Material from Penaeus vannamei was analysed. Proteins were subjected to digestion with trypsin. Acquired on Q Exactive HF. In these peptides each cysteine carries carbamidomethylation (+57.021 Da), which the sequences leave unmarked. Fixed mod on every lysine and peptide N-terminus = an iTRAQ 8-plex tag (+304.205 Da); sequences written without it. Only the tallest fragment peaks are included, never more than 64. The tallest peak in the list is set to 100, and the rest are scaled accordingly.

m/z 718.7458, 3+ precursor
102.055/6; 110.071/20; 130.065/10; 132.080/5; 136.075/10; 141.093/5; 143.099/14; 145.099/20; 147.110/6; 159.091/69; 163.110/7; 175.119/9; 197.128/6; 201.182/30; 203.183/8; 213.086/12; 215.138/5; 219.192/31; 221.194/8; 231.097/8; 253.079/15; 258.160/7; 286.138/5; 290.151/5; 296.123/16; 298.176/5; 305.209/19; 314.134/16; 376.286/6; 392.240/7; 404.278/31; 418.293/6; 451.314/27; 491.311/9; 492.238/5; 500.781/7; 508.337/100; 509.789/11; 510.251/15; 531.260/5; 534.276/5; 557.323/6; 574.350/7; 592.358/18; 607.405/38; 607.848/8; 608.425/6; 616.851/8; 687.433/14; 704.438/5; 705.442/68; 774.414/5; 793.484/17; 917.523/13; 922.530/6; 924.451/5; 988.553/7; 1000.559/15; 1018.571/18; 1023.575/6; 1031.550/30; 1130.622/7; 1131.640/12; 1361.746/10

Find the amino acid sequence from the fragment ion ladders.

The precursor at m/z 718.7458, charge 3+, has a neutral mass of 2153.216 Da.

y fragments, read from the C-terminus, starting with one water and one proton (19.018):
y1 451.314: +432.296 = K(+304.21)
y2 508.337: +57.023 = G
y3 607.405: +99.068 = V
y4 793.484: +186.079 = W
y5 922.530: +129.046 = E
y6 1023.575: +101.045 = T
Taking the last y ion from MH+ leaves 1130.65 = a gap, left open

b ladder, read from the N-terminal end, beginning with a proton (1.007):
b1 392.240: +391.233 = S with the terminal +304.21
b2 491.311: +99.071 = V
b3 592.358: +101.047 = T
b4 705.442: +113.084 = L/I
b6 917.523: +212.081 = a gap that may be D + P (this step gives no order)
b7 1018.571: +101.048 = T
b8 1131.640: +113.069 = L/I
b10 1361.746: +230.106 = a gap that may be E + T, or M + V (this step gives no order)

What the steps support is SVTL<gap 212.081>TLTEWVGK; they leave the rest open. I and L are not distinguished.

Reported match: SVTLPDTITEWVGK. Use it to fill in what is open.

212.081 Da is PD, whose residues add up to 212.080.
Its calculated mass is 2153.219 Da, and the precursor gives 2153.216.

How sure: 99%
Peak annotations: {"102.055": "imm. E", "159.091": "imm. W", "197.128": "internal TL-18", "213.086": "internal PD", "215.138": "internal TL", "231.097": "internal TE", "296.123": "internal PDT-18", "305.209": "intact tag", "314.134": "internal PDT", "392.240": "b1", "451.314": "y1", "491.311": "b2", "508.337": "y2", "574.350": "b3-18", "592.358": "b3", "607.405": "y3", "687.433": "b4-18", "705.442": "b4", "793.484": "y4", "917.523": "b6", "922.530": "y5", "1000.559": "b7-18", "1018.571": "b7", "1023.575": "y6", "1131.640": "b8", "1361.746": "b10"}